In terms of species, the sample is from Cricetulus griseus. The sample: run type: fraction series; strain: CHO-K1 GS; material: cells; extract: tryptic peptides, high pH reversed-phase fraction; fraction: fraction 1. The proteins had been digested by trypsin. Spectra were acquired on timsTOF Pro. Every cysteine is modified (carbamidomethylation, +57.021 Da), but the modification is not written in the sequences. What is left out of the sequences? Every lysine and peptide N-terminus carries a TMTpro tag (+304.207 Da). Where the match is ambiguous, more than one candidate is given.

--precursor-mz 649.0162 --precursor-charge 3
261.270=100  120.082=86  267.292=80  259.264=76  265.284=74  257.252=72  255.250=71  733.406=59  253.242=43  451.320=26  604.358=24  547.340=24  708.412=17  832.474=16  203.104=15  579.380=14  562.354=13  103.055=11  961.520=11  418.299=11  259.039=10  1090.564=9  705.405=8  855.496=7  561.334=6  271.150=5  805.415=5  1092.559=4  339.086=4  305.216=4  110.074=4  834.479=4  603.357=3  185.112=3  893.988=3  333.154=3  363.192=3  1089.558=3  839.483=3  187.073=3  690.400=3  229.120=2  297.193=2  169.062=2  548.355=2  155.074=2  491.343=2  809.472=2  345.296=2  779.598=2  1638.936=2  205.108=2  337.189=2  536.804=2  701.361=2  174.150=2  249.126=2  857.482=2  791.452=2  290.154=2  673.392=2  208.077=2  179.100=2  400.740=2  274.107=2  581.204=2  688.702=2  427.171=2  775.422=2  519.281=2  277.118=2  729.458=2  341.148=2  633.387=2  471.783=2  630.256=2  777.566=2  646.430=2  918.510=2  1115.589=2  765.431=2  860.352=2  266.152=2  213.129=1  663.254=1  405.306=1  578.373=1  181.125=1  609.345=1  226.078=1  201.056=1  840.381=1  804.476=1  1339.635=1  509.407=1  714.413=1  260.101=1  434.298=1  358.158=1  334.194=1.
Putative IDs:
* LEGEVEEFEQK (0.99)
PTMs: only the fixed ones
Molecular formula: C74[13C]14H139N15[15N]4O29
Backbone bonds with an ion: 10 of 10
Measured neutral mass: 1944.027 Da
Order taken from the database: none
Assignments:
120.082: Imm-F
305.216: cleaved tag
418.299: b1
434.298: y1-NH3
451.320: y1
547.340: b2
562.354: y2-NH3
579.380: y2
604.358: b3
690.400: y3-H2O
708.412: y3
733.406: b4
804.476: a5
832.474: b5
855.496: y4
961.520: b6
1090.564: b7